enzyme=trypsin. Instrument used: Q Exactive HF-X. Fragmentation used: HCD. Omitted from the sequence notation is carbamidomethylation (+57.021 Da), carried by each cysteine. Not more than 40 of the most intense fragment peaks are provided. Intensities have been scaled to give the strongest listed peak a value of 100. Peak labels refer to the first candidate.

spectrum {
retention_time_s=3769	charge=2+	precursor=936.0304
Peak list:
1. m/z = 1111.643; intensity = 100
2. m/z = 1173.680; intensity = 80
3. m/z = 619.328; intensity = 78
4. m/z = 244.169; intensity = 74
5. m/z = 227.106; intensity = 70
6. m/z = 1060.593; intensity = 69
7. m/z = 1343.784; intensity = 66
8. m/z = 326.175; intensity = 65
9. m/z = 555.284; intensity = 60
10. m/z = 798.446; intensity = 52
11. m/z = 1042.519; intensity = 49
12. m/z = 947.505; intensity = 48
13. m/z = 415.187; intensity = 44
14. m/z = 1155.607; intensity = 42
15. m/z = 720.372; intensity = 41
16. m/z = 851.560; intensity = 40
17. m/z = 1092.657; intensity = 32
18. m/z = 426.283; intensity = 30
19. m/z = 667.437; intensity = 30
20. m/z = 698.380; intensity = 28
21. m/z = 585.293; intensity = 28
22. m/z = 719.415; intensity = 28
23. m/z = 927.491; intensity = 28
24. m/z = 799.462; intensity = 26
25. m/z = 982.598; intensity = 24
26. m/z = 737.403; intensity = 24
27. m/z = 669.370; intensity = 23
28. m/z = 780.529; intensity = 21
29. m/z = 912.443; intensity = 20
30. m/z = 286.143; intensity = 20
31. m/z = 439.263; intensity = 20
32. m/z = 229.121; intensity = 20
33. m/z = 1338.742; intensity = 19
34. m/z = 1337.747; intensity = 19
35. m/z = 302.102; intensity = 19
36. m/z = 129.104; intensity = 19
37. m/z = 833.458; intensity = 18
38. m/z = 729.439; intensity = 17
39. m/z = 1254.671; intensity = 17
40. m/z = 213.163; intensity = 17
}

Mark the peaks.
619.33,y5
720.37,y6
833.46,y7
947.51,y8
1060.59,y9
1173.68,y10
1343.78,y12
229.12,b2
286.14,b3
415.19,b4
585.29,b6
698.38,b7
302.10,int. DGE

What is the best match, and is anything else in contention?
LDGEIGIILNLTPSYPR (0.99)
Another precursor seems to contribute: RVAIAGVLAMEPEVLVLDEPTAGLDPK, charge 3, m/z 935.20; its peaks: y2 244.17, b7 667.44, y8 798.45, b9 851.56, y9 927.49, b10 982.60, y10 1042.52, b11 1111.64, y11 1155.61, y12 1254.67, b13 1337.75